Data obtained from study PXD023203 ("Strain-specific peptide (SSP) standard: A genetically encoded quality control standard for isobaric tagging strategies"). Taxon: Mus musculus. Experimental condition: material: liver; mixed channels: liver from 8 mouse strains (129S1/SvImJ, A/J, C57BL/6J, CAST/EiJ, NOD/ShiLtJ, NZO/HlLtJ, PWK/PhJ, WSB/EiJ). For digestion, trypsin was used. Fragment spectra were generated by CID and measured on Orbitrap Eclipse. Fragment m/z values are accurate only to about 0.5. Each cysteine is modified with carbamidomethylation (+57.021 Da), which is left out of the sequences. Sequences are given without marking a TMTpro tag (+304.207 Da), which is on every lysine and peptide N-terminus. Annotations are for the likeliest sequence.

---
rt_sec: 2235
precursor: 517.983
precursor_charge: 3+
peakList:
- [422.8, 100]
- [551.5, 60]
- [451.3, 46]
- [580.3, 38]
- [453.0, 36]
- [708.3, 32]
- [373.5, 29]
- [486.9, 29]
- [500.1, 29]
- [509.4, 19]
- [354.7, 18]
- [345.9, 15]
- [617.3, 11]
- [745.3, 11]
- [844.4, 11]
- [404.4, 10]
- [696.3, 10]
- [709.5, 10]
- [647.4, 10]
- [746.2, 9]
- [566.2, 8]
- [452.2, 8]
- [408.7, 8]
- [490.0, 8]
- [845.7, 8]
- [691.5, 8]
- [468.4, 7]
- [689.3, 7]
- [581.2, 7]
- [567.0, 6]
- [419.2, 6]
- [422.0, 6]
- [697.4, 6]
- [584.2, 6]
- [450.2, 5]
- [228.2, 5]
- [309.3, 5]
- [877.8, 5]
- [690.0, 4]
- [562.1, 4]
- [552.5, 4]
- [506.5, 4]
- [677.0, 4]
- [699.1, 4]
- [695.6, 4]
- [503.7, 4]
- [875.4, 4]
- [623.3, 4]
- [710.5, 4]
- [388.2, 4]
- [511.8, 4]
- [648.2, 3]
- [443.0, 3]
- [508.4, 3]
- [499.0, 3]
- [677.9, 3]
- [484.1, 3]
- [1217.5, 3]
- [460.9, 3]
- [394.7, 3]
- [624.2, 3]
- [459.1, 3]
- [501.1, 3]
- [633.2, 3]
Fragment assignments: y1 +K 451.3 | y2 +E 580.3 | y3 +Q 708.3 | y3++ 354.7 | y4++ +V 404.4 | y5++ +Q 468.4 | b3 +AIQ 617.3 | b4 +Q 745.3 | b4++ 373.5 | b5 +V 844.4 | b5++ 422.8 | b6++ +Q 486.9 | b7++ +E 551.5 | y1 13C 452.2 | y2 13C 581.2 | y3 13C 709.5
Proposed peptides:
1. AIQQVQEK, very high
Modifications: only the fixed ones; Chemical formula: C56[13C]14H120N14[15N]4O20; Bond coverage: 5 of 7; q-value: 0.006; From protein: Nuclear mitotic apparatus protein 1 (Numa1, E9Q7G0); Location: 871-878; Species: Mus musculus